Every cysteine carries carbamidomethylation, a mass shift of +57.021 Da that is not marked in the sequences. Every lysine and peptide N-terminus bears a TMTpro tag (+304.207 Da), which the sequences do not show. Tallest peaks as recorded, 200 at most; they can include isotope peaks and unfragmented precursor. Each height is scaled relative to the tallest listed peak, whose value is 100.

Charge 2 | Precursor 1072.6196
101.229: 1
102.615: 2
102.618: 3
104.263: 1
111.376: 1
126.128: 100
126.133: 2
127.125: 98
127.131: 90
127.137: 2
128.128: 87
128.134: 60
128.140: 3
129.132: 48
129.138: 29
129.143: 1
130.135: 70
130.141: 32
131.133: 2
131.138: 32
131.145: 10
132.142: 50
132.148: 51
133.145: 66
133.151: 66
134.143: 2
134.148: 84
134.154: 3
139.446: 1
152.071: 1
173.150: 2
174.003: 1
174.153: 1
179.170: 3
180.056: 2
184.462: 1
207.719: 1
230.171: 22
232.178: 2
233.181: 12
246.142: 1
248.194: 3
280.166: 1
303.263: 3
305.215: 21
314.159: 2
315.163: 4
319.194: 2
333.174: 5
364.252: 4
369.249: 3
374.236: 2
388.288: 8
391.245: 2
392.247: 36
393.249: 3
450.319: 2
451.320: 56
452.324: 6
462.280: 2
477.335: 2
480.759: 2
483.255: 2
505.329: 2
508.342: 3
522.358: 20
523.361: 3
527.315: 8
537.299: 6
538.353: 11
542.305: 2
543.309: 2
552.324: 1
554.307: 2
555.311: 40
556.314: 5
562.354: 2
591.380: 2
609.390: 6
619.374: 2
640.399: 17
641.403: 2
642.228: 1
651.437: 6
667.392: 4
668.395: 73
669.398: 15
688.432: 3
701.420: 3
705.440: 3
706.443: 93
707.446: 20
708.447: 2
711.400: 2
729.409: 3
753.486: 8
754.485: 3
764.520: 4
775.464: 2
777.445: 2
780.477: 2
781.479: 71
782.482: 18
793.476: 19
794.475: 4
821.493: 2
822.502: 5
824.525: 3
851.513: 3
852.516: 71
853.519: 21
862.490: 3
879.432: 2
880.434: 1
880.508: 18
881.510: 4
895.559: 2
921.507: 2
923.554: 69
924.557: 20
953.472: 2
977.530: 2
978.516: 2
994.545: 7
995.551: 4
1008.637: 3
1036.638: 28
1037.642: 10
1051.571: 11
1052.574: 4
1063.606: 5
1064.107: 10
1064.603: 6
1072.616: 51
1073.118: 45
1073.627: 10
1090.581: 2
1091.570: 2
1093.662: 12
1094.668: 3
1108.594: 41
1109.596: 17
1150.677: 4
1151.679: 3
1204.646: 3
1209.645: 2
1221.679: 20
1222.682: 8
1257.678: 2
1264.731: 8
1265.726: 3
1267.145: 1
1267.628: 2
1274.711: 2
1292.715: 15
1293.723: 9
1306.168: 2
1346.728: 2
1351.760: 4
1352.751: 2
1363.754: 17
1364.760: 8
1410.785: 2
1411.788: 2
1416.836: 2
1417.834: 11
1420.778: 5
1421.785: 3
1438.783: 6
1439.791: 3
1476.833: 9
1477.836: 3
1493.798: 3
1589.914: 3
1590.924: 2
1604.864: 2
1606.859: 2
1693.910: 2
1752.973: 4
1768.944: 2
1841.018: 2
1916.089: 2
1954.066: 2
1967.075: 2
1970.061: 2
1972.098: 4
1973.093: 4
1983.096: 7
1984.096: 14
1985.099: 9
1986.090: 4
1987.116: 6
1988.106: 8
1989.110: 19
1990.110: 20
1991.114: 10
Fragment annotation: reporter = 126.13, reporter = 126.13, reporter = 127.13, reporter = 127.13, reporter = 127.14, reporter = 128.13, reporter = 128.13, reporter = 128.14, reporter = 129.13, reporter = 129.14, reporter = 129.14, reporter = 130.14, reporter = 130.14, reporter = 131.13, reporter = 131.14, reporter = 131.15, reporter = 132.14, reporter = 132.15, reporter = 133.15, reporter = 133.15, reporter = 134.14, reporter = 134.15, reporter = 134.15, tag ion = 305.22, a1 = 364.25, int. LLAA = 369.25, b1 = 392.25, b1 M+1 = 393.25, y1 = 451.32, y1 M+1 = 452.32, y2-NH3 = 505.33, y2 = 522.36, y2 M+1 = 523.36, a2 = 527.32, b2-H2O = 537.30, b2 = 555.31, b2 M+1 = 556.31, y3-H2O = 591.38, y3 = 609.39, a3 = 640.40, a3 M+1 = 641.40, b3 = 668.40, b3 M+1 = 669.40, y4-H2O = 688.43, y4 = 706.44, y4 M+1 = 707.45, y4 M+2 = 708.45, a4 = 753.49, a4 M+1 = 754.49, y5-H2O = 775.46, b4 = 781.48, b4 M+1 = 782.48, y5 = 793.48, y5 M+1 = 794.48, a5 = 824.53, b5 = 852.52, b5 M+1 = 853.52, y6-H2O = 862.49, y6 = 880.51, y6 M+1 = 881.51, a6 = 895.56, b6 = 923.55, b6 M+1 = 924.56, y7-NH3 = 977.53, y7 = 994.55, y7 M+1 = 995.55, a7 = 1008.64, b7 = 1036.64, b7 M+1 = 1037.64, y8 = 1051.57, y8 M+1 = 1052.57, precursor-H2O++ = 1063.61, precursor-NH3++ = 1064.11, precursor-NH3++ M+1 = 1064.60, precursor++ = 1072.62, precursor++ M+1 = 1073.12, precursor++ M+2 = 1073.63, y9-H2O = 1090.58, y9-NH3 = 1091.57, b8 = 1093.66, b8 M+1 = 1094.67, y9 = 1108.59, y9 M+1 = 1109.60, b9 = 1150.68, b9 M+1 = 1151.68, y10-NH3 = 1204.65, y10 = 1221.68, y10 M+1 = 1222.68, b10 = 1264.73, b10 M+1 = 1265.73, y11-H2O = 1274.71, y11 = 1292.72, y11 M+1 = 1293.72, y12-NH3 = 1346.73, b11 = 1351.76, y12 = 1363.75, y12 M+1 = 1364.76, a12 = 1410.79, a12 M+1 = 1411.79, b12-H2O = 1420.78, b12-H2O M+1 = 1421.79, b12 = 1438.78, b12 M+1 = 1439.79, y13 = 1476.83, y13 M+1 = 1477.84, y14 = 1589.91, y14 M+1 = 1590.92, b14-H2O = 1604.86, b15 = 1693.91, y15 = 1752.97
Rank 1: SYLLAALGGNSSPSAK, near certain, 99%
Formula: C83[13C]14H160N20[15N]4O29
Calculated monoisotopic mass: 2143.2134 Da
Mass error: +5.2 ppm
Intensity explained: 87%
Specificity: one end was not made by the enzyme
Residues the ladder does not order: none

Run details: Sampled organism(s): Homo sapiens. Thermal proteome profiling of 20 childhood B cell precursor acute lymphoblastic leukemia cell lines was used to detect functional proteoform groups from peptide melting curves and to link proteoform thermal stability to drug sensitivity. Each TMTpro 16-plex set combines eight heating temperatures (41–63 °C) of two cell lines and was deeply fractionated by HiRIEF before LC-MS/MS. Conditions of this sample: material: cells; health: childhood B cell precursor acute lymphoblastic leukemia; extract: soluble protein after heat treatment; fraction: 57. Digestion enzyme: trypsin. Measured on Q Exactive HF (HCD).